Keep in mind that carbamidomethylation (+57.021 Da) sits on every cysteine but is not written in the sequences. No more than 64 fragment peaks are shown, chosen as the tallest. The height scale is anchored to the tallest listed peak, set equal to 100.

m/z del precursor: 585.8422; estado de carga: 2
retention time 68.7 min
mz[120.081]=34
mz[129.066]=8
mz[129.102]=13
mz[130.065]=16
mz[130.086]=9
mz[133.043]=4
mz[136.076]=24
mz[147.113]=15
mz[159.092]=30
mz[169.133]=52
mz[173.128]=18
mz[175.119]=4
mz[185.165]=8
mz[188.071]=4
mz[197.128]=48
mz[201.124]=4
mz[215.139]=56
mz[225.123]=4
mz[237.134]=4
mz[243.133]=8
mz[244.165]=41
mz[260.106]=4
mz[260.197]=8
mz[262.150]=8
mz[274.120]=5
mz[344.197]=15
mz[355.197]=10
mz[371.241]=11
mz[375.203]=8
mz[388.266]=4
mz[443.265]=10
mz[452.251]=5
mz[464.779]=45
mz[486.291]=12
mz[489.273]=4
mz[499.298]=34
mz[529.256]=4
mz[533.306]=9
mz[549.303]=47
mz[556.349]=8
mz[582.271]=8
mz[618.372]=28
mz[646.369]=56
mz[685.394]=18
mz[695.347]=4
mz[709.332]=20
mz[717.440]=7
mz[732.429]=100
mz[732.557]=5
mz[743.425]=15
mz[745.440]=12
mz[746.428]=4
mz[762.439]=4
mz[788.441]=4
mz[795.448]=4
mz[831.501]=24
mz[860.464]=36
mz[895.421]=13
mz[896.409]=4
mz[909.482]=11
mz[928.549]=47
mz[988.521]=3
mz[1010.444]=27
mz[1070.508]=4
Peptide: EIPVFVLEPK [firm, 99%]
Mods: none
Calculated mass: 1169.6696 Da
Precursor error: +0.2 ppm
Matched intensity: 43%
Backbone bonds with an ion: 6 of 9
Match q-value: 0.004
Measured neutral mass: 1169.670 Da
Fragment ions: 120.081 -> F immonium; 129.102 -> y1-H2O; 130.086 -> y1-NH3; 147.113 -> y1; 215.139 -> a2; 225.123 -> b2-H2O; 243.133 -> b2; 244.165 -> y2; 344.197 -> internal PVF; 355.197 -> y3-H2O; 443.265 -> internal PVFV; 464.779 -> y8²⁺; 486.291 -> y4; 489.273 -> internal FVLE; 556.349 -> internal PVFVL; 685.394 -> b6; 732.429 -> y6; 831.501 -> y7; 928.549 -> y8

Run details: The proteins had been digested by trypsin. Instrument: Q Exactive (fragmentation by HCD).